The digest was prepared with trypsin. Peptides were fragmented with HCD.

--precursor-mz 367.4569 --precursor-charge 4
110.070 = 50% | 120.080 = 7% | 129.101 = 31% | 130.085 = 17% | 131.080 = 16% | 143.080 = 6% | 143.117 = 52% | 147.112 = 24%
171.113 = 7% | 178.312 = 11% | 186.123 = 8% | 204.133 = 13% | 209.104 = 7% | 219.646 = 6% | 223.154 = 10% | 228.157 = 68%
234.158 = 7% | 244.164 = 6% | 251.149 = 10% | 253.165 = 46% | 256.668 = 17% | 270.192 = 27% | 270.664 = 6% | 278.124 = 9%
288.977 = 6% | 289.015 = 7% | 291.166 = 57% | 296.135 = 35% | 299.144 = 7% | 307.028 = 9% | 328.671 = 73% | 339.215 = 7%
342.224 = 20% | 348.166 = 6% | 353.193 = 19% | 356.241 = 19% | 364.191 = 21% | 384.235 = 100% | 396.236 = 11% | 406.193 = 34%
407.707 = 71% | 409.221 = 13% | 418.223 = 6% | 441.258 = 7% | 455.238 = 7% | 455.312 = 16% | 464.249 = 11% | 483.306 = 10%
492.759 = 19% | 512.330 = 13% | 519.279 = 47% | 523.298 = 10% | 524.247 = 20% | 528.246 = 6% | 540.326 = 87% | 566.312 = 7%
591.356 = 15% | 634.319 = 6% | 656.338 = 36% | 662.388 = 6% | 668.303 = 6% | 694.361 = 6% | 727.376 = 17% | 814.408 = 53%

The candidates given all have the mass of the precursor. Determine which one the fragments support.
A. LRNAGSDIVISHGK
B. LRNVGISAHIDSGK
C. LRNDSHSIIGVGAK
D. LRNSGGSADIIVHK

B - LRNVGISAHIDSGK.

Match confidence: 99%
Annotation: b3 at 384.235 | b5 at 540.326 | y6 2+ at 328.671 | y8 2+ at 407.707 | y3 at 291.166 | y8 at 814.408 | int GI-CO at 143.117 | imm(H) at 110.070 | y5 at 519.279 | b2-NH3 at 253.165 | y6 at 656.338 | int SAH at 296.135 | y4 at 406.193 | y1-H2O at 129.101 | b2 at 270.192 | y1 at 147.112 | y7 2+ at 364.191 | y10 2+ at 492.759 | a3 at 356.241 | y1-NH3 at 130.085 | y7 at 727.376 | a4 at 455.312 | y2 at 204.133 | a5 at 512.330 | int ISAH at 409.221 | y9 2+ at 464.249 | b4 at 483.306 | int HI-CO at 223.154 | int HI at 251.149 | b5-NH3 at 523.298 | int SAH-H2O at 278.124 | y2-H2O at 186.123 | y9-H2O 2+ at 455.238 | int AH at 209.104 | int GI at 171.113 | b5 2+ at 270.664